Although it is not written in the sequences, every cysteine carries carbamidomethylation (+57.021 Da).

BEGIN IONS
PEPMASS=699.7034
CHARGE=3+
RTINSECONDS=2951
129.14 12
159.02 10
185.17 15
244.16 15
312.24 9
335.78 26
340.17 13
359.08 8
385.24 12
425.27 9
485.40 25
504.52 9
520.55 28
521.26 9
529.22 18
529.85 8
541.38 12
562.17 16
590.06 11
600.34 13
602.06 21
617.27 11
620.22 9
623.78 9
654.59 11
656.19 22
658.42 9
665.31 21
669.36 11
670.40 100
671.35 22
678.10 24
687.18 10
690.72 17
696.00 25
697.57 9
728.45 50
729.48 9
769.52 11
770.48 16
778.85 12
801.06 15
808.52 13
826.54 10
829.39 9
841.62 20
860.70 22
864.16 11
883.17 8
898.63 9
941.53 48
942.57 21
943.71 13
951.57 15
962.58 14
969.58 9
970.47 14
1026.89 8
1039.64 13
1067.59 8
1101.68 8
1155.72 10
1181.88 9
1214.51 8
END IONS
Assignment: AGLKSGDVIESVN(+0.98)GVPVNNAR [firm, 98%]
PTMs: deamidation on N13; Molecular formula: C88H149N27O32; Monoisotopic mass: 2096.0862 Da; Error: +1.0 ppm; Intensity explained: 37%; Bonds covered: 7 of 20; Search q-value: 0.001
Fragment matches: {"670.40": "y6", "335.78": "y6++", "769.52": "y7 +V", "385.24": "y7++", "826.54": "y8 +G", "941.53": "y9 +N(+0.98)", "129.14": "b2 +AG", "728.45": "b8", "841.62": "b9 +I", "808.52": "y8-H2O", "860.70": "b18-H2O++", "671.35": "y6 isotope", "729.48": "b8 isotope", "942.57": "y9 isotope"}

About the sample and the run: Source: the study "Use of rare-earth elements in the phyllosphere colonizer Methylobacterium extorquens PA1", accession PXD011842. Sample from Methylorubrum extorquens PA1. Sample details: strain: PA1; material: bacterial cells; setting: in planta (Arabidopsis thaliana phyllosphere). Proteolytic enzyme: trypsin. Acquired on Orbitrap Fusion with HCD. Fragments were measured at unit resolution, so match them within 0.5 m/z.